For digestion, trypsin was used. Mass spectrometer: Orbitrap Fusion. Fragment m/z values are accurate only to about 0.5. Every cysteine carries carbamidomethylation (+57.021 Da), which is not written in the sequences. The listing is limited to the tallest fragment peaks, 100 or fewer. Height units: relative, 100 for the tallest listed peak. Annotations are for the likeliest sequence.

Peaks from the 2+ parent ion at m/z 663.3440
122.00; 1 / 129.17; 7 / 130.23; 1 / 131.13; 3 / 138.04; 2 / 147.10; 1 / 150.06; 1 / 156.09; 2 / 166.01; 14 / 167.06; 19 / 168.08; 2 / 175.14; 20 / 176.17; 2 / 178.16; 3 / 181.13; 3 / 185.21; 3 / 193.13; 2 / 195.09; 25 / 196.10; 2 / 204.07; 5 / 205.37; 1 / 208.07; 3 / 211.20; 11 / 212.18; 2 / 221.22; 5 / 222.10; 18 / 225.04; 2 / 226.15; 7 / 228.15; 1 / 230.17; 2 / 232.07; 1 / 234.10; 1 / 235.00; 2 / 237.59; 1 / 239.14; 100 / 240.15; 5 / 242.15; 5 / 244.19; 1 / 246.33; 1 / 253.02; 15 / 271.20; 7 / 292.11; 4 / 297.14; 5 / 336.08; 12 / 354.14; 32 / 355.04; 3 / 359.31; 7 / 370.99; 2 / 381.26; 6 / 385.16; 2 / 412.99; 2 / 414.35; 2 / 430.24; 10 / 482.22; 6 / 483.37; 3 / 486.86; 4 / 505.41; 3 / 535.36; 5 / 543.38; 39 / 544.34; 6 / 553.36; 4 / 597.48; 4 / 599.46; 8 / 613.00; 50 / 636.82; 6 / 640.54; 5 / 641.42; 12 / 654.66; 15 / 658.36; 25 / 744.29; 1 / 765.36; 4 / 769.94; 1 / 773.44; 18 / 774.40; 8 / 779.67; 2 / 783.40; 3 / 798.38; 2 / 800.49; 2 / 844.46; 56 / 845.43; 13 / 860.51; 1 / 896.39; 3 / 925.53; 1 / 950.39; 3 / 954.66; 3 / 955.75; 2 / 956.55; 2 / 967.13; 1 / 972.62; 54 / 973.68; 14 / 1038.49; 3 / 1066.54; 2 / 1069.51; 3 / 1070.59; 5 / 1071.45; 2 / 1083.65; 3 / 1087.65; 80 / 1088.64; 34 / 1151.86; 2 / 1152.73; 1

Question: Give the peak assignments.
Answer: [(175.14, "y1"), (359.31, "y3"), (430.24, "y4"), (543.38, "y5"), (658.36, "y6"), (773.44, "y7"), (844.46, "y8"), (972.62, "y9"), (486.86, "y9++"), (1087.65, "y10"), (613.00, "y11++"), (239.14, "b2"), (354.14, "b3"), (482.22, "b4"), (553.36, "b5"), (783.40, "b7"), (896.39, "b8"), (1038.49, "b10"), (271.20, "y2-NH3"), (641.42, "y6-NH3"), (1069.51, "y10-H2O"), (1070.59, "y10-NH3"), (221.22, "b2-H2O"), (222.10, "b2-NH3"), (336.08, "b3-H2O"), (765.36, "b7-H2O"), (950.39, "b9-NH3"), (211.20, "a2"), (654.66, "precursor-H2O++"), (355.04, "b3 iso1"), (774.40, "y7 iso1"), (845.43, "y8 iso1"), (973.68, "y9 iso1"), (1071.45, "y10-NH3 iso1"), (1088.64, "y10 iso1")]

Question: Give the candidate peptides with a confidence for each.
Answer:
- THDKADDIAALR: 0.99

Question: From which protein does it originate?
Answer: Acetoacetyl-CoA synthase (MSMEG_6024, A0R511), residues 200 to 211.